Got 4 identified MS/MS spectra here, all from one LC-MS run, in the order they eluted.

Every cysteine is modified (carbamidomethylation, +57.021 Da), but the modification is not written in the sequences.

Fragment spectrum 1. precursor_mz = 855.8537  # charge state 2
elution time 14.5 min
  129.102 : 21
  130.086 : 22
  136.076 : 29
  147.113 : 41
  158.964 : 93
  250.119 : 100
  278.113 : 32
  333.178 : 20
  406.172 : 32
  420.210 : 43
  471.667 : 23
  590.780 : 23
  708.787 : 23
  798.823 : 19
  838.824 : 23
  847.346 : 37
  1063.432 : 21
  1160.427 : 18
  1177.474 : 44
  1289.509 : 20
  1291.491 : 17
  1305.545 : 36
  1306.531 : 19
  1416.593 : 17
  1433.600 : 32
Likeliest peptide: NYQQNYQNSESGEK with a sodium ion in place of a proton (+21.982 Da); the site is not settled 0.90
Organism: Homo sapiens
Ions assigned:
  250.119 a2
  1177.474 y10
  420.210 y4
  147.113 y1
  847.346 p-NH3^2
  1305.545 y11
  1433.600 y12
  278.113 b2
  406.172 b3
  136.076 imm. Y
  708.787 y12-NH3^2
  130.086 y1-NH3
  129.102 y1-H2O
  1063.432 y9
  333.178 y3
  798.823 y13^2
  1291.491 b10

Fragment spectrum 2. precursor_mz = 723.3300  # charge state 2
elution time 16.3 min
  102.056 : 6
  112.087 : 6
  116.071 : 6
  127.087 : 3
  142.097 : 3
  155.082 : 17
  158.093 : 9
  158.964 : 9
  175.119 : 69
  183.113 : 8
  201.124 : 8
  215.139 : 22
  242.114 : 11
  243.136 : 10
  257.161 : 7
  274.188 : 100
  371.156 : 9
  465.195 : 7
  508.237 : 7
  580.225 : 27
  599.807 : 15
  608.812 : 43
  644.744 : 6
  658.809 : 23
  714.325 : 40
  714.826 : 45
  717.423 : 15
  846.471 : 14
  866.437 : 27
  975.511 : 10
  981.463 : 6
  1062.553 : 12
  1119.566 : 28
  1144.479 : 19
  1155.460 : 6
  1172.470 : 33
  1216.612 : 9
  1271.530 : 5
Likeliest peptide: ELAEDGYSGVEVR + a sodium ion in place of a proton (+21.982 Da) (site open) 0.90
Organism: Homo sapiens
Ions assigned:
  274.188 y2
  175.119 y1
  714.826 p-H2O^2 iso1
  714.325 p-H2O^2
  1172.470 b11
  866.437 y8
  580.225 b5
  658.809 y12^2
  215.139 a2
  1144.479 a11
  243.136 b2
  158.093 y1-NH3
  465.195 b4
  257.161 y2-NH3
  102.056 a1
  112.087 imm. R-NH3
  981.463 y9
  1271.530 b12

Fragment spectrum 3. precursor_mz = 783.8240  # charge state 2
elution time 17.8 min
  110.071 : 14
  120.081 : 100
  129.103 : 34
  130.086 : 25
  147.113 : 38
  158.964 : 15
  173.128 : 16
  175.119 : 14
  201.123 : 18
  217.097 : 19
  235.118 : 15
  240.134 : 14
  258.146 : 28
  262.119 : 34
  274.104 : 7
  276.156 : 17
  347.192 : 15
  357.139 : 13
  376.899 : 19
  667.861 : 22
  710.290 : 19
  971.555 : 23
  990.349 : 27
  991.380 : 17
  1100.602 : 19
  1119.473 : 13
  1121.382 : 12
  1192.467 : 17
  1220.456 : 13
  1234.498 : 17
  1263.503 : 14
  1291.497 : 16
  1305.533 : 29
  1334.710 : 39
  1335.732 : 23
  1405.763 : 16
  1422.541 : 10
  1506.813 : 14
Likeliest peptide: FNADEFEDMVAEK plus a sodium ion in place of a proton (+21.982 Da), site not determined 0.90
Organism: Homo sapiens
Ions assigned:
  120.081 imm. F
  147.113 y1
  262.119 b2
  129.103 y1-H2O
  1305.533 y11
  258.146 y2-H2O
  990.349 b8
  130.086 y1-NH3
  710.290 y12^2
  1234.498 y10
  1192.467 a10
  276.156 y2
  1291.497 b11
  347.192 y3
  1263.503 a11
  1119.473 y9
  1220.456 b10
  1121.382 b9

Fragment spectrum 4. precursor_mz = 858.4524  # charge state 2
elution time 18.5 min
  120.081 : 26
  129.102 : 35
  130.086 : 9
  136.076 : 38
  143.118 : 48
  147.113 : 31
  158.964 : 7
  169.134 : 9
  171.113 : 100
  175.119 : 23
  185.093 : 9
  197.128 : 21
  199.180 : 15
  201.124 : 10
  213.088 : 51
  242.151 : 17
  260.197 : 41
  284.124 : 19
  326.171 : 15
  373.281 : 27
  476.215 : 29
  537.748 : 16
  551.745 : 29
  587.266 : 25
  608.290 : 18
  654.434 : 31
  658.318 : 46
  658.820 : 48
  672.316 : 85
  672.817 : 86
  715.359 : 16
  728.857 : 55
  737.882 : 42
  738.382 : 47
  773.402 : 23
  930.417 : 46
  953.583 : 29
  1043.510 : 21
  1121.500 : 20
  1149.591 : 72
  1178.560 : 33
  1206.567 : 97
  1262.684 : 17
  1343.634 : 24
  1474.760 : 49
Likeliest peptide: GLAPDLPEDLYHLIK with a sodium ion in place of a proton (+21.982 Da) (unlocalised) 0.90
Organism: Homo sapiens
Ions assigned:
  171.113 b2
  1206.567 b11
  672.817 b12^2 iso1
  672.316 b12^2
  1149.591 y9
  728.857 b13^2
  213.088 int(PD)
  1474.760 y12
  143.118 a2
  738.382 y12^2 iso1
  930.417 b9
  737.882 y12^2
  260.197 y2
  136.076 imm. Y
  129.102 y1-H2O
  147.113 y1
  373.281 y3
  1343.634 b12
  773.402 y13^2
  1043.510 b10
  284.124 int(APD)
  242.151 b3
  1262.684 y10
  326.171 int(PDL)
  185.093 int(PD-CO)
  130.086 y1-NH3

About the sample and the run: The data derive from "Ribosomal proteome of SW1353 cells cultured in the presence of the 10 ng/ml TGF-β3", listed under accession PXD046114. Species sampled: Homo sapiens. Experimental condition: strain: SW1353; material: isolated ribosomes (cytoplasmic fraction); treatment: control (medium refresh); time: 3 days; medium: DMEM high glucose with 10% fetal calf serum; extract: sucrose cushion ribosome pellet. Peptides were produced with trypsin as the protease. Measured on Q Exactive HF.